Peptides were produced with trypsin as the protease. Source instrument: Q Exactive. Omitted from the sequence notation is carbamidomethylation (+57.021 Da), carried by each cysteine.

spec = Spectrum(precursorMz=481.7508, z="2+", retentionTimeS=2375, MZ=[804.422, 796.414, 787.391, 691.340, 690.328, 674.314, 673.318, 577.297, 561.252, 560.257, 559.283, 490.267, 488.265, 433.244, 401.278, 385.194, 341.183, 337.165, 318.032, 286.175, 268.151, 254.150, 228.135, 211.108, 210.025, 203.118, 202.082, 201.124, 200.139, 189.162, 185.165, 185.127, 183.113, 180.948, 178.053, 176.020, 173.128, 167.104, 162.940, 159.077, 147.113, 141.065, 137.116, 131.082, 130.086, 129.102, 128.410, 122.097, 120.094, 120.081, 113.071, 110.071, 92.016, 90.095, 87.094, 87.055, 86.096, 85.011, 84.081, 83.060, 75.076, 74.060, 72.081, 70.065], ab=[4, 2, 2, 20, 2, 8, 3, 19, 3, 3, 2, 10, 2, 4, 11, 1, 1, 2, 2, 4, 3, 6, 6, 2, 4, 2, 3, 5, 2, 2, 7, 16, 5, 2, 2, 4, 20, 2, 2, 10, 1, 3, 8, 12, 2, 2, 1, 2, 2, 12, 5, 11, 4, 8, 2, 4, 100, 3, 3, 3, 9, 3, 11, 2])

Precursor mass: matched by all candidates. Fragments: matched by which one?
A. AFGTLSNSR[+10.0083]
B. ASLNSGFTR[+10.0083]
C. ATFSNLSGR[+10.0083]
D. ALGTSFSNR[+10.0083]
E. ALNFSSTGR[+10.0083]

(B)
How many b and y ions does each candidate match? 4 for A, 8 for B, 1 for C, 2 for D and 1 for E.

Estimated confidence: almost certain
What each peak is: 86.096 (immonium L/I) | 691.340 (y6) | 173.128 (internal SL-CO) | 577.297 (y5) | 185.127 (y1) | 120.081 (immonium F) | 131.082 (a2) | 159.077 (b2) | 490.267 (y4) | 674.314 (y6-NH3) | 228.135 (internal LN) | 254.150 (b3-H2O) | 201.124 (internal SL) | 183.113 (internal SL-H2O) | 87.055 (immonium N) | 804.422 (y7) | 433.244 (y3) | 286.175 (y2) | 202.082 (internal NS) | 141.065 (b2-H2O) | 74.060 (immonium T) | 200.139 (internal LN-CO) | 337.165 (y6-H2O^2) | 787.391 (y7-NH3) | 559.283 (y5-H2O)